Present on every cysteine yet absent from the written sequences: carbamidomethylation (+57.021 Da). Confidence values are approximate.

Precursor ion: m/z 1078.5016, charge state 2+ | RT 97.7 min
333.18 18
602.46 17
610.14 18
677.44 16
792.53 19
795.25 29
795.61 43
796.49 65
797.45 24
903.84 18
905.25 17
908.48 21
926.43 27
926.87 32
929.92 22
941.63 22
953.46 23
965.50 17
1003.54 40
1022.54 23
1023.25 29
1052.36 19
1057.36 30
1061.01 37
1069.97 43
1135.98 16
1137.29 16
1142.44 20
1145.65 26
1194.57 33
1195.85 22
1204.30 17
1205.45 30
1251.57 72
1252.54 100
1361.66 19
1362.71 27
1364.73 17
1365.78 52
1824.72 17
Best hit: VLSTCCALGGDGGIGEYLASR
P(correct): 90%
Close rivals: n/a
Mods: only the fixed ones
Intensity explained: 30%
Bonds covered: 8 of 20
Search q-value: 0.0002
Protein match: Non-specific serine/threonine protein kinase (AB1Y20_014301, A0AB34IFE2)
Position in protein: 628-648
Protein's organism: Prymnesium parvum
Precursor neutral mass: 2154.989 Da
Annotated peaks:
- 333.18: y3
- 792.53: b7
- 795.61: y7
- 905.25: b8
- 908.48: y8
- 965.50: y9
- 1022.54: y10
- 1069.97: precursor-H2O++
- 1194.57: y12
- 1251.57: y13
- 1361.66: b14
- 1364.73: y14

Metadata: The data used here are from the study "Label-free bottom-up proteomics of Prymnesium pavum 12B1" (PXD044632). The sample analysed here came from Prymnesium parvum. Sample conditions: strain: 12B1; material: lyophilized cell pellet; extract: tryptic peptides (urea/SDS lysate). Protease for the digest: trypsin. Which instrument and fragmentation? Orbitrap Fusion and CID. Expect fragment mass errors of up to 0.5 m/z.